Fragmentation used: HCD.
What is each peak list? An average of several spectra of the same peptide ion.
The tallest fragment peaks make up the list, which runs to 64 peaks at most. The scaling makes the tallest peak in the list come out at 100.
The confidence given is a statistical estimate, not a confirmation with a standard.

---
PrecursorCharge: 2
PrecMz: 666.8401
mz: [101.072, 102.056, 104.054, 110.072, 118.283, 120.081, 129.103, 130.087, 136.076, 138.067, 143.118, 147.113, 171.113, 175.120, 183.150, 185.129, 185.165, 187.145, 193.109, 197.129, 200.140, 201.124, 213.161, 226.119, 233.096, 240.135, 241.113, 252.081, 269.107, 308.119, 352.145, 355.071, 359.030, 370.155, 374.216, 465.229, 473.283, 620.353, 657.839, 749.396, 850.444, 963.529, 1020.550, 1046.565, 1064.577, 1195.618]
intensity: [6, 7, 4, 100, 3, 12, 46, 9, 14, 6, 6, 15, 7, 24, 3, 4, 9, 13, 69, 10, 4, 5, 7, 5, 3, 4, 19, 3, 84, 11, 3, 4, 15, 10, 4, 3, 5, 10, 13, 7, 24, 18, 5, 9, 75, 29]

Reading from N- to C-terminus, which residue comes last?
Arginine, written R.

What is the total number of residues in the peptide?
Residues: 11.

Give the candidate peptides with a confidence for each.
{"HMTITEFVAQR": 0.99}

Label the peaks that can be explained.
| m/z | ion |
|---|---|
| 175.120 | y1 |
| 374.216 | y3 |
| 473.283 | y4 |
| 620.353 | y5 |
| 749.396 | y6 |
| 850.444 | y7 |
| 963.529 | y8 |
| 1064.577 | y9 |
| 1195.618 | y10 |
| 269.107 | b2 |
| 370.155 | b3 |
| 1046.565 | y9-18 |
| 352.145 | b3-18 |
| 465.229 | b4-18 |
| 241.113 | a2 |
| 657.839 | precursor-18^2+ |
| 143.118 | int(VA-28) |
| 171.113 | int(VA) |
| 233.096 | int(MT) |
| 101.072 | immonium Q |
| 102.056 | immonium E |
| 104.054 | immonium M |
| 110.072 | immonium H |
| 120.081 | immonium F |

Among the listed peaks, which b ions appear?
b2 and b3.

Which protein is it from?
HTH-type transcriptional regulator UidR (uidR, P0ACT6), residues 126 to 136.

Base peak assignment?
The peak at m/z 110.072 is immonium H: the immonium ion of histidine.